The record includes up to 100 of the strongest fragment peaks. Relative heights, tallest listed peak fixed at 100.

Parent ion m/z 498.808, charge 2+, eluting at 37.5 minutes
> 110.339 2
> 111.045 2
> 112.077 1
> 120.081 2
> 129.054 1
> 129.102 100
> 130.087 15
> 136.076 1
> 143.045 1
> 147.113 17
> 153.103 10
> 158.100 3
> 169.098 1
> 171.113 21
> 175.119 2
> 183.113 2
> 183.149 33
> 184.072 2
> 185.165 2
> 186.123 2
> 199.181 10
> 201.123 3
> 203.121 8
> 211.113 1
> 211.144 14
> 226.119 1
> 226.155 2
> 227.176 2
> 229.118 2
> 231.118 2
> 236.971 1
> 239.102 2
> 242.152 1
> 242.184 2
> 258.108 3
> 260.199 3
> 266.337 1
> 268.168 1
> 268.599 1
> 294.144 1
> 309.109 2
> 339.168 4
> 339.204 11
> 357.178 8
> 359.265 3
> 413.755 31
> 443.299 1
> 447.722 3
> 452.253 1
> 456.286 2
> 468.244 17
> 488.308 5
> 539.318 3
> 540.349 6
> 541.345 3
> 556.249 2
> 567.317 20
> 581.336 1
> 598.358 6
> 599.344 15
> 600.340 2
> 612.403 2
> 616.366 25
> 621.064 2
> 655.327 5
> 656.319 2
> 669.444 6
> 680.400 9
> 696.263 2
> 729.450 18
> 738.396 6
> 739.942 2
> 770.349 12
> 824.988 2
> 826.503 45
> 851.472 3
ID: [Acetyl]-KPIQEVLK
P(correct): 99%
PTMs: acetylation on the N-terminus | Calculated mass: 995.6015 Da | Bond coverage: 7 of 7 | Order taken from the database: none
Fragment annotation:
147.113: y1
260.199: y2
359.265: y3
488.308: y4
616.366: y5
729.450: y6
826.503: y7
413.755: y7^2
171.113: b1
268.168: b2
129.102: y1-H2O
130.087: y1-NH3
242.184: y2-H2O
598.358: y5-H2O
599.344: y5-NH3
339.168: internal-QEV-H2O
339.204: internal-PIQ
357.178: internal-QEV
468.244: internal-PIQE
567.317: internal-PIQEV
680.400: internal-PIQEVL

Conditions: The sample was prepared from Homo sapiens. The protease here was trypsin. The fragments were produced by HCD.